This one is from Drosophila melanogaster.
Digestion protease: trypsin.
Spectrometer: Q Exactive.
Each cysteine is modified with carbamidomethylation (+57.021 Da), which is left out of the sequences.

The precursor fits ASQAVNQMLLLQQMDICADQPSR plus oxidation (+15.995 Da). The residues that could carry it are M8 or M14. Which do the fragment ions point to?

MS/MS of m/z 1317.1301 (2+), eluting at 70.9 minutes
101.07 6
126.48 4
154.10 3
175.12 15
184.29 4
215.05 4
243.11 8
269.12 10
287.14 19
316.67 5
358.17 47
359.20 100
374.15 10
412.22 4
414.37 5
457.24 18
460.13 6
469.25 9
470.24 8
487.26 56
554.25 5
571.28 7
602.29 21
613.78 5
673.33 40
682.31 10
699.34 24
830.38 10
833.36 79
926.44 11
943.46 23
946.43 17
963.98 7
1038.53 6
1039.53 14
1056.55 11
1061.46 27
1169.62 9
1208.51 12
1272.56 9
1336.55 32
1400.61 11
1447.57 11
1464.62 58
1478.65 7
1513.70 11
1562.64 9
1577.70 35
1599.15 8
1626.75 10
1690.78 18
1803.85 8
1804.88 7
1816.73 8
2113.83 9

Take y(11) at 1336.55, y(12) at 1464.62 and y(13) at 1577.70: this evidence fits M14 and not M8. Position of the modification: M14. Written out: ASQAVNQMLLLQQM[Oxidation]DICADQPSR.

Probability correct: 99%
Assignments:
imm Q 101.07
y(1) 175.12
NQ internal 243.11
b(3)-H2O 269.12
b(3) 287.14
b(4) 358.17
y(3) 359.20
NQM internal 374.15
b(5) 457.24
y(4)-H2O 469.25
y(4)-NH3 470.24
y(4) 487.26
b(6)-NH3 554.25
b(6) 571.28
y(5) 602.29
y(6) 673.33
b(7)-NH3 682.31
b(7) 699.34
b(8) 830.38
y(7) 833.36
b(9)-NH3 926.44
b(9) 943.46
y(8) 946.43
b(10)-H2O 1038.53
b(10)-NH3 1039.53
b(10) 1056.55
y(9) 1061.46
b(11) 1169.62
y(10) 1208.51
y(11)-CH4SO 1272.56
y(11) 1336.55
y(12)-NH3 1447.57
y(12) 1464.62
y(13)-CH4SO 1513.70
y(13) 1577.70
y(14) 1690.78
y(15) 1803.85